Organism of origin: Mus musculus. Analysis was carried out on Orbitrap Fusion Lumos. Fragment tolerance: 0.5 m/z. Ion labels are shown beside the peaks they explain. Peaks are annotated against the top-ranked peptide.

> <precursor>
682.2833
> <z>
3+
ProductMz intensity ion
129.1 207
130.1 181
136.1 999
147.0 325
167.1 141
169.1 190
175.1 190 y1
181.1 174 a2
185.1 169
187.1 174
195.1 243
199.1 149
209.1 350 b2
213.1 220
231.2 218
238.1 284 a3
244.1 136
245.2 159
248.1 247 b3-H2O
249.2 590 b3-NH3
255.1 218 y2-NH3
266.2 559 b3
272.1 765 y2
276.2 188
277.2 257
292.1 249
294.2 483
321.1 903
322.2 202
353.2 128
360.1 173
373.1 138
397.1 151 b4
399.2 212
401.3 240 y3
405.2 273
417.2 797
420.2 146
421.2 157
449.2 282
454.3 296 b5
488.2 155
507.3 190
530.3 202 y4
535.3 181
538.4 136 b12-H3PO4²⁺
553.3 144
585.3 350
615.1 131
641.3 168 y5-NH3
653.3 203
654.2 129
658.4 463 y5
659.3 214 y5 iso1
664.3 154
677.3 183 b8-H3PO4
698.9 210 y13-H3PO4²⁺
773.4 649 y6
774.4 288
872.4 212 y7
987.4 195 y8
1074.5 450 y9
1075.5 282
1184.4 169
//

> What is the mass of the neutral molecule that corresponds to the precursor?
With 1.00728 as the proton mass, (m/z − 1.00728) × 3 = 2043.828 Da.

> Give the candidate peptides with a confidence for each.
[Gln->pyro-Glu]-QPGMGPGS[Phospho]PVSDVDQEEPR (secure)

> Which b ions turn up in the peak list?
b2, b3, b4 and b5.

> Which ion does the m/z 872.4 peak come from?
You are looking at y7 at m/z 872.4, which corresponds to the last 7 residues (VDQEEPR), charge 1+.

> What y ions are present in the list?
y1, y2, y3, y4, y5, y6, y7, y8 and y9.

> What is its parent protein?
Phospholipid phosphatase-related protein type 3 (Plppr3, Q7TPB0), residues 634 to 652.